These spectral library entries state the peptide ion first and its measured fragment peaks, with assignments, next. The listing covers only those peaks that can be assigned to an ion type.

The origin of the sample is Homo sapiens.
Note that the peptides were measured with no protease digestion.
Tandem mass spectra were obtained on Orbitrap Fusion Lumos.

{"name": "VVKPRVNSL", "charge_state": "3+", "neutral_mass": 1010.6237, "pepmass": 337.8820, "productMz": [132.102,171.149,199.144,219.134,467.271,554.303,580.394,667.387,668.372,685.398,793.503,796.468,813.494,852.540,862.519,880.536], "y": [33,100,23,10,45,70,13,12,24,100,54,5,8,8,5,6], "annotation": ["y1","a2","b2","y2","int. PRVN","int. PRVNS","b5","y6-H2O","y6-NH3","y6","b7","y7-NH3","y7","a8","b8-H2O","b8"]}
Chance of being right: 0.99

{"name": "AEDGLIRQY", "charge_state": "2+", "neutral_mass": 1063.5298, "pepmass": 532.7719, "productMz": [136.076,173.092,182.081,201.087,245.076,286.139,292.129,293.113,310.139,316.113,373.135,449.213,458.223,466.240,486.218,562.298,579.324,692.409,732.404,749.430,755.404,846.439,847.433,855.467,864.456,883.463,975.488,993.499], "y": [3,27,3,22,2,3,2,2,1,5,3,3,6,21,4,3,35,8,1,36,6,3,6,1,100,5,5,4], "annotation": ["immonium Y","a2","y1","b2","int. ED","int. DGL","y2-H2O","y2-NH3","y2","b3","b4","y3-NH3","a5","y3","b5","y4-NH3","y4","y5","y6-NH3","y6","b7","y7-H2O","y7-NH3","a8","y7","b8","y8-H2O","y8"]}
Chance of being right: 0.99

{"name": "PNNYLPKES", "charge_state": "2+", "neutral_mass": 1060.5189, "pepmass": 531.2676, "productMz": [136.076,184.108,212.103,217.082,226.155,326.145,337.186,355.197,363.186,392.155,442.229,460.239,461.213,468.280,472.181,489.208,522.259,573.323,585.266,602.292,682.320,699.346,736.385,850.429,928.488,938.470,947.450,956.485,964.471], "y": [31,6,31,24,44,23,5,18,10,5,8,100,13,5,15,36,7,21,19,40,4,10,15,30,11,17,5,40,42], "annotation": ["immonium Y","a2","b2","y2-H2O","int. PK","b3","int. PKE-H2O","int. PKE","y3","int. NNY","y4-H2O","y4","a4","int. LPKE","b4-NH3","b4","prec-H2O²⁺","y5","b5-NH3","b5","b6-NH3","b6","y6","y7","a8","b8-H2O","y8-NH3","b8","y8"]}
Chance of being right: 0.99

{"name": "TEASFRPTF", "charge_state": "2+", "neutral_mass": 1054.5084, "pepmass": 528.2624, "productMz": [120.081,166.086,173.092,201.087,203.102,213.087,231.097,284.123,302.134,364.186,462.244,520.287,667.355,692.339,754.387,807.414,825.424,890.432,936.457,954.465], "y": [3,4,2,2,30,1,29,1,4,3,2,4,10,3,30,3,100,2,2,5], "annotation": ["immonium F","y1","int. EA-CO","int. EA","a2","b2-H2O","b2","b3-H2O","b3","y3","int. ASFR","y4","y5","b6","y6","y7-H2O","y7","b8","y8-H2O","y8"]}
Chance of being right: 0.99

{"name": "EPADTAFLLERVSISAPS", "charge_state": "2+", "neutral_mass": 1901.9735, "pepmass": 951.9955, "productMz": [203.102,274.139,284.123,395.155,496.202,567.238,585.253,714.310,715.372,763.408,816.453,827.392,850.952,945.501,1058.585,1171.666,1225.617,1243.617,1318.734,1324.689,1389.772,1411.711,1490.809,1491.824,1542.818,1605.834,1682.866,1700.880], "y": [100,7,4,7,14,18,4,16,5,4,7,6,4,18,22,24,13,6,46,11,17,15,7,10,19,6,42,45], "annotation": ["y2","y3","int. PAD","b4-H2O","b5-H2O","b6-H2O","b6","b7-H2O","b13²⁺","b14-NH3²⁺","y8","b8-H2O","b16²⁺","y9","y10","y11","b11-H2O","b11","y12","b12-H2O","y13","b13-H2O","y14","y14 13C","b14","y15","b16-H2O","b16"]}
Chance of being right: 0.99